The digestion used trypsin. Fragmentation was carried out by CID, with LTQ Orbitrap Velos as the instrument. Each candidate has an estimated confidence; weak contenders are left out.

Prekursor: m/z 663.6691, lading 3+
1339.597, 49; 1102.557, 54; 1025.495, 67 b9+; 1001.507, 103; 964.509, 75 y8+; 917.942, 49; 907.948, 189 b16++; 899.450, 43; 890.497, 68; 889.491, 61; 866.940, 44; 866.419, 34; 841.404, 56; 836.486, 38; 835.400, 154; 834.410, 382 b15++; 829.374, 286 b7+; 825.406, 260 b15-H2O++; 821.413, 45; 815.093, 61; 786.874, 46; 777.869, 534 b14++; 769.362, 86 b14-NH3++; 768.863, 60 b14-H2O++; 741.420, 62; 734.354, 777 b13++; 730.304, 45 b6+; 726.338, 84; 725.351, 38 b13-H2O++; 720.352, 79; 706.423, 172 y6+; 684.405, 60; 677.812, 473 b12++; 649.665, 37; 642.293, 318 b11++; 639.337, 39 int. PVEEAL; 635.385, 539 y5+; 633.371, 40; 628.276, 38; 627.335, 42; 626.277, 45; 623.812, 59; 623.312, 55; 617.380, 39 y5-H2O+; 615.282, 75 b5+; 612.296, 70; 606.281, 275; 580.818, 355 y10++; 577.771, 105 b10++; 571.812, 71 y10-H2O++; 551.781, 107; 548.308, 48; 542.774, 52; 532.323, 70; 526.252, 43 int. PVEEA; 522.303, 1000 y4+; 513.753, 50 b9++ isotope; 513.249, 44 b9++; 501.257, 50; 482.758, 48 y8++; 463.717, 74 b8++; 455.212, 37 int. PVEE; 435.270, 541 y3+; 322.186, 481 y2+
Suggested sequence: KQ[Deamidated]PEMDVPVEEALSLFR
Confidence: 95%
Not ruled out: none in contention
Modified residues: deamidation on Q2
Theoretical neutral mass: 1987.9925 Da
Precursor error: -3.5 ppm
Explained intensity: 77%
Bond coverage: 12 of 16
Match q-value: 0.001
Precursor neutral mass: 1987.985 Da
Order not fixed by the main ion series: K1-M5